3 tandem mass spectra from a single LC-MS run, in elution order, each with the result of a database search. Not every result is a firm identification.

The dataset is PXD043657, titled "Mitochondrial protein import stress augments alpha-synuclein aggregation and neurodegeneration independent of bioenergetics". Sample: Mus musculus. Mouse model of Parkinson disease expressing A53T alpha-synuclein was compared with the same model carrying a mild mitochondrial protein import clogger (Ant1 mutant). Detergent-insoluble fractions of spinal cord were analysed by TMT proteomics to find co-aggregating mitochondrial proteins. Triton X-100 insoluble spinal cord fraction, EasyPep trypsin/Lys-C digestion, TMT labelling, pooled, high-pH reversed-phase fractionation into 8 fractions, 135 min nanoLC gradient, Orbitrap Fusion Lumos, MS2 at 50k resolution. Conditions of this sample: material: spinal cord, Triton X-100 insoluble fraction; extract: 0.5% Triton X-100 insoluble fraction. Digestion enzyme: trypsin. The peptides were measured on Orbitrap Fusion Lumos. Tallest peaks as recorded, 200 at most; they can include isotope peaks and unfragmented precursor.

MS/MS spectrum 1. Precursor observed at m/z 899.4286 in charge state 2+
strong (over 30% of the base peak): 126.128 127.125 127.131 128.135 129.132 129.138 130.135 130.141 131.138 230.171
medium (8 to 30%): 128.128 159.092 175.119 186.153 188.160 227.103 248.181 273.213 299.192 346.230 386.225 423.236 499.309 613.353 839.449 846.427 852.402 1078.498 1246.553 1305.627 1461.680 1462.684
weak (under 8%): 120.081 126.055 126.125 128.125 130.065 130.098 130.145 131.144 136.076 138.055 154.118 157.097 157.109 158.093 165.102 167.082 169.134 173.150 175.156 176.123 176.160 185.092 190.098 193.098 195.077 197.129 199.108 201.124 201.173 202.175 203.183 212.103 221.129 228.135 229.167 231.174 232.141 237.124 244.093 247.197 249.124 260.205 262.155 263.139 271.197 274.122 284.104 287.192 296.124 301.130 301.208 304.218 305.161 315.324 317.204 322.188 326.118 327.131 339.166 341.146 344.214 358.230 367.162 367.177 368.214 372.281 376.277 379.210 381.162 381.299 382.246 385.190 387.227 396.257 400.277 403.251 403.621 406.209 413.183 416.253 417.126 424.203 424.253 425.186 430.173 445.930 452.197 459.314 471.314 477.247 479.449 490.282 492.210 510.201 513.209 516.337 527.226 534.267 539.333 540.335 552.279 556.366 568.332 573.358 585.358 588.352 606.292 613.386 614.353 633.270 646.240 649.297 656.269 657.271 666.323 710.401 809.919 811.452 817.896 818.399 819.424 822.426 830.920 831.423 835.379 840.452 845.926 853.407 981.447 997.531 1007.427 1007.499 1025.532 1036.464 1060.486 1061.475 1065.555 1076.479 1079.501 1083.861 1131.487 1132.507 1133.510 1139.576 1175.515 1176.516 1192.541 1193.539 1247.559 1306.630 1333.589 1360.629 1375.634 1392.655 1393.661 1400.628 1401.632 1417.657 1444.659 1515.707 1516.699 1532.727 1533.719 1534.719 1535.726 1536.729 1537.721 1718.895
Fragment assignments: no assignments
Putative peptide: not identified

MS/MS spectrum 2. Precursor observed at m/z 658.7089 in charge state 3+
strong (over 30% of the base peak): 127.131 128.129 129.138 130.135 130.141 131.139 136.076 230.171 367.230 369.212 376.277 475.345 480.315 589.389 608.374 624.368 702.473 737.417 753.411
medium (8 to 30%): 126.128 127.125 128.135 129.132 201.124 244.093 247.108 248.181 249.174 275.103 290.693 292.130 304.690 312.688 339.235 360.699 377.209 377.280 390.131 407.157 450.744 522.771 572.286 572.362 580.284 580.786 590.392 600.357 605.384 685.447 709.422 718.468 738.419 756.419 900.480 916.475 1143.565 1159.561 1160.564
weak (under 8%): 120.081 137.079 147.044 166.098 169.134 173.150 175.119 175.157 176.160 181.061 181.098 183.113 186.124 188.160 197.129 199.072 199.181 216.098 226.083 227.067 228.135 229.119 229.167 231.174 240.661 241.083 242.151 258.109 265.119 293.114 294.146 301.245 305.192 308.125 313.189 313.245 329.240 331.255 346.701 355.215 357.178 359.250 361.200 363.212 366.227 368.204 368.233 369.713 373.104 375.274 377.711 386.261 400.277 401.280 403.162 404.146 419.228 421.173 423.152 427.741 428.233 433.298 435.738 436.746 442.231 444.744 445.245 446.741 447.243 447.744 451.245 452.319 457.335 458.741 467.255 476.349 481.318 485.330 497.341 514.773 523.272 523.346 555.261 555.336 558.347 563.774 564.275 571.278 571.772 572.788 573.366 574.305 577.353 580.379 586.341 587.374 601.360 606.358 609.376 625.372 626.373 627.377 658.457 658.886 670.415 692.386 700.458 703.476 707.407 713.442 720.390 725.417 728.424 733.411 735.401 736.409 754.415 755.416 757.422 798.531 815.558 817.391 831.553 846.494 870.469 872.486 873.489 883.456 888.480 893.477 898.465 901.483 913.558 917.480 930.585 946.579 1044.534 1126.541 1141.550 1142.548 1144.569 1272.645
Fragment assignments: no assignments
Putative peptide: none found

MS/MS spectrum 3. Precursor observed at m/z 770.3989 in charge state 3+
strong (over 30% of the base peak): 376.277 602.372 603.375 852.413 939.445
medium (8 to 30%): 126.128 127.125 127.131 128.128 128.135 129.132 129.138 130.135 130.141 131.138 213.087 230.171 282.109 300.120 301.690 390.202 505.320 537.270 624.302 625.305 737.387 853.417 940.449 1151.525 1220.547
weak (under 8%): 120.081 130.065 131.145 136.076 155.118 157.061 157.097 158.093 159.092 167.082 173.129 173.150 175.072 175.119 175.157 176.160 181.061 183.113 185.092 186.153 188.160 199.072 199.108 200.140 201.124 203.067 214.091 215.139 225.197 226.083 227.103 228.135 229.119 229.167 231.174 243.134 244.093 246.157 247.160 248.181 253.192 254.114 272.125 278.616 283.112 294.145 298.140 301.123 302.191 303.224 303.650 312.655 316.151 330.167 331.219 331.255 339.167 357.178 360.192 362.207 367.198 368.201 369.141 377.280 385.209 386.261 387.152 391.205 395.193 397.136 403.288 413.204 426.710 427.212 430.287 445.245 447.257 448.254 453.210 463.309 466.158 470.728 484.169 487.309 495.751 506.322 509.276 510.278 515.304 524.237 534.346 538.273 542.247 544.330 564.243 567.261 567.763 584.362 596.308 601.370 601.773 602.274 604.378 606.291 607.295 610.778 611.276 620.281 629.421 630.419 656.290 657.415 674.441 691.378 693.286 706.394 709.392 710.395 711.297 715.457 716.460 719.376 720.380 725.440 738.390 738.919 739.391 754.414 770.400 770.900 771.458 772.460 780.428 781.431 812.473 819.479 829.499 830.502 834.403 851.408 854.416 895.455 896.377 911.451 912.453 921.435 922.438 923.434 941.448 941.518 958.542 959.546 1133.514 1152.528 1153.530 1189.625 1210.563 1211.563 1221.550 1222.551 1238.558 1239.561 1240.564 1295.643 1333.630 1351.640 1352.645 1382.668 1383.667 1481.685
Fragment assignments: 120.081 immonium F, 126.128 tag reporter, 127.125 tag reporter, 127.131 tag reporter, 128.128 tag reporter, 128.135 tag reporter, 129.132 tag reporter, 129.138 tag reporter, 130.135 tag reporter, 130.141 tag reporter, 131.138 tag reporter, 131.145 tag reporter, 157.097 internal SP-CO, 167.082 internal SP-H2O, 173.129 internal SI-CO, 175.072 internal DS-CO, 183.113 internal SI-H2O, 185.092 internal SP, 199.108 internal PE-CO, 200.140 internal NI-CO, 201.124 internal SI, 203.067 internal DS, 213.087 internal PD, 214.091 internal PD isotope, 215.139 internal LE-CO, 226.083 internal EN-H2O, 227.103 internal PE, 228.135 internal NI, 229.119 internal ID, 230.171 intact tag, 231.174 intact tag isotope, 243.134 internal LE, 244.093 internal EN, 282.109 internal DSP-H2O, 283.112 internal DSP-H2O isotope, 298.140 internal SID-H2O, 300.120 internal DSP, 301.123 internal DSP isotope, 301.690 y3²⁺, 302.191 y3²⁺ isotope, 316.151 internal SID, 330.167 internal SLE, 339.167 internal LEN-H2O, 357.178 internal LEN, 362.207 a1, 376.277 y1, 377.280 y1 isotope, 387.152 internal SPDS, 390.202 b1, 391.205 b1 isotope, 413.204 internal IDSP, 487.309 y2-H2O, 505.320 y2, 506.322 y2 isotope, 509.276 a2, 510.278 a2 isotope, 537.270 b2, 538.273 b2 isotope, 542.247 internal PDSLE, 584.362 y3-H2O, 596.308 a3, 602.372 y3, 603.375 y3 isotope, 604.378 y3 2nd isotope, 606.291 b3-H2O, 607.295 b3-H2O isotope, 624.302 b3, 625.305 b3 isotope, 656.290 internal PDSLEN, 709.392 a4, 710.395 a4 isotope, 715.457 y4, 716.460 y4 isotope, 719.376 b4-H2O, 720.380 b4-H2O isotope, 737.387 b4, 738.390 b4 isotope, 739.391 b4 2nd isotope, 770.400 precursor³⁺, 812.473 y5-NH3, 829.499 y5, 830.502 y5 isotope, 834.403 b5-H2O, 852.413 b5, 853.417 b5 isotope, 854.416 b5 2nd isotope, 911.451 a6, 912.453 a6 isotope, 921.435 b6-H2O, 922.438 b6-H2O isotope, 923.434 b6-H2O 2nd isotope, 939.445 b6, 940.449 b6 isotope, 941.448 b6 2nd isotope, 941.518 y6-NH3, 958.542 y6, 959.546 y6 isotope, 1133.514 b8-H2O, 1151.525 b8, 1152.528 b8 isotope, 1153.530 b8 2nd isotope, 1210.563 a9, 1211.563 a9 isotope, 1220.547 b9-H2O, 1221.550 b9-H2O isotope, 1222.551 b9-H2O 2nd isotope, 1238.558 b9, 1239.561 b9 isotope, 1240.564 b9 2nd isotope, 1333.630 b10-H2O, 1351.640 b10, 1352.645 b10 isotope
Putative peptide: (tmt)-C(cam)FSIDSPDSLENIPEK(tmt)
ID confidence: 0.99
Next best: nothing close
Precursor mass error: +3.7 ppm
Intensity explained: 86%
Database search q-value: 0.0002
Order not fixed by the main ion series: P7-D8